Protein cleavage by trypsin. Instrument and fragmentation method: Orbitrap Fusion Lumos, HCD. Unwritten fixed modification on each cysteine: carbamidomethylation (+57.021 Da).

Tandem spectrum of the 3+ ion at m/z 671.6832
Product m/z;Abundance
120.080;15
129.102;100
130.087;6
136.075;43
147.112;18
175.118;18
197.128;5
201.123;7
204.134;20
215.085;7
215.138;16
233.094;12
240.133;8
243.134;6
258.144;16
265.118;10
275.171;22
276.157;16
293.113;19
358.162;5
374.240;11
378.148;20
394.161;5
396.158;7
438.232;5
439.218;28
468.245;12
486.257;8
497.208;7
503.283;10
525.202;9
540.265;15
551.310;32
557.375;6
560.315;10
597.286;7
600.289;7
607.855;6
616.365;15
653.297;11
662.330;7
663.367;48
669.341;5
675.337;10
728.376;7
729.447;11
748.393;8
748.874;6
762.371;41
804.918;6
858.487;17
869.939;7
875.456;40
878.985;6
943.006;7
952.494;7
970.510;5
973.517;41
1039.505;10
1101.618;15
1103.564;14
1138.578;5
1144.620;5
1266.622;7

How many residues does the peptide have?
It has 17 residues.

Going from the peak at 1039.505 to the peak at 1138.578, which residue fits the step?
The peaks are 99.073 apart, matching valine (V) with residue mass 99.068.

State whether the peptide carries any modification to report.
Modifications to report: none.

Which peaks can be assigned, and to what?
175.118 = y1, 560.315 = y4, 675.337 = y5, 762.371 = y6, 875.456 = y7, 438.232 = y7(2+), 1103.564 = y9, 1266.622 = y10, 669.341 = y11(2+), 804.918 = y14(2+), 1039.505 = b9, 1138.578 = b10, 120.080 = immonium F, 136.075 = immonium Y

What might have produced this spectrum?
FKEISAAYEVLSDEQKR
Match confidence: 98%
Likely co-fragmented peptide: ELKDEILEVAGK (2+), giving 147.112 = y1, 204.134 = y2, 243.134 = b2, 275.171 = y3, 374.240 = y4, 486.257 = b4, 503.283 = y5, 616.365 = y6, 728.376 = b6, 729.447 = y7, 858.487 = y8, 970.510 = b8, 973.517 = y9, 1101.618 = y10